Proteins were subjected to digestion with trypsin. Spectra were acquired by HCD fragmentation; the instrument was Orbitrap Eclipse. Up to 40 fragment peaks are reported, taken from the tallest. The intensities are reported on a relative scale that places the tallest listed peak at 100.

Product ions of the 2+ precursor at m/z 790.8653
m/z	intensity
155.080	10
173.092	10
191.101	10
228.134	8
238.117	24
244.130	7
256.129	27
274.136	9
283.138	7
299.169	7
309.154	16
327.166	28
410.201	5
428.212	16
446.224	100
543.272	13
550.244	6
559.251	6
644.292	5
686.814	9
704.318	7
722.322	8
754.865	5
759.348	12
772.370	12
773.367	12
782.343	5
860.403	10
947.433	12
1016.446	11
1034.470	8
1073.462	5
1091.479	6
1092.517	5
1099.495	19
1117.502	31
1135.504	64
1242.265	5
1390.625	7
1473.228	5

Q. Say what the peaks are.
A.
- y5+, 446.224
- b11+, 1135.504
- b11-H2O+, 1117.502
- int(PGTA), 327.166
- int(TPG), 256.129
- int(TPG-H2O), 238.117
- y5-H2O+, 428.212
- b5+, 543.272
- b9+, 947.433
- b7+, 759.348
- b10-H2O+, 1016.446
- y2-H2O+, 173.092
- y2+, 191.101
- b8+, 860.403
- int(PG), 155.080
- b14-H2O++, 686.814
- y3-H2O+, 274.136
- b10+, 1034.470
- b15-H2O++, 722.322
- b2+, 244.130
- b14+, 1390.625
- b11-H2O++, 559.251
- y12-H2O+, 1091.479
- p-NH3++, 782.343

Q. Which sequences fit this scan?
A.
  KDDLASETSSTPGTAT, secure

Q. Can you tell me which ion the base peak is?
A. m/z 446.224 is identified as y5+, representing the last 5 residues (PGTAT), charge 1+.

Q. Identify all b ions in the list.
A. b2, b5, b7, b8, b9, b10, b11 and b14.